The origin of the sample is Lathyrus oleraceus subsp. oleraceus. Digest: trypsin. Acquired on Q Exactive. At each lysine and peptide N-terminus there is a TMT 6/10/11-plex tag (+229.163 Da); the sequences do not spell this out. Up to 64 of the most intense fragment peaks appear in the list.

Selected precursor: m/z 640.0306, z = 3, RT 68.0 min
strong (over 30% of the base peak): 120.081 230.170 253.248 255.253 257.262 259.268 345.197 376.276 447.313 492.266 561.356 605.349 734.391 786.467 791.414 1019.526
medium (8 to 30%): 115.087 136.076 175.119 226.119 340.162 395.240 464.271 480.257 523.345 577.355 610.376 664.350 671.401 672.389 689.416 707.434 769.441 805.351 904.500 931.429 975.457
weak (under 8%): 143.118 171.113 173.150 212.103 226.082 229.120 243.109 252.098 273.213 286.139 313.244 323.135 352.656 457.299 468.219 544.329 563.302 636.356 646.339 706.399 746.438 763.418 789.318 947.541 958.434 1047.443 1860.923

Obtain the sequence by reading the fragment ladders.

In neutral form, the 3+ precursor at m/z 640.0306 has a mass of 1917.070 Da.

Take water plus a proton (19.018) as the start and read the y series from the C-terminus:
y1 376.276: +357.258 = K(+229.16)
y2 447.313: +71.037 = A
y3 561.356: +114.043 = N
y4 689.416: +128.060 = Q
y5 786.467: +97.051 = P
Gap between the last y ion and the whole peptide (MH+): 1131.61 = an open gap

b ions: N-terminus first, starting mass one proton (1.007):
b1 345.197: +344.190 = D with the terminal +229.16
b2 492.266: +147.069 = F
b3 605.349: +113.083 = L/I
b4 734.391: +129.042 = E
b5 791.414: +57.023 = G
b6 904.500: +113.086 = L/I
b7 1019.526: +115.026 = D

The complement of y 786.467 lies 113.09 from b 1019.526: L/I

The matching peptide is DFIEGLDIPQNAK; 1917.061 Da is its calculated mass. These steps cannot tell L from I.

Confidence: firm, 99%
Ions assigned:
120.081 → F immonium
143.118 → internal GL-CO
171.113 → internal GL
226.119 → internal PQ
229.120 → internal LD
230.170 → tag ion
243.109 → internal QN
286.139 → internal GLD
340.162 → internal PQN
345.197 → b_1
376.276 → y_1
447.313 → y_2
464.271 → a_2
492.266 → b_2
544.329 → y_3-NH3
561.356 → y_3
577.355 → a_3
605.349 → b_3
671.401 → y_4-H2O
672.389 → y_4-NH3
689.416 → y_4
706.399 → a_4
734.391 → b_4
763.418 → a_5
769.441 → y_5-NH3
786.467 → y_5
791.414 → b_5
904.500 → b_6
1019.526 → b_7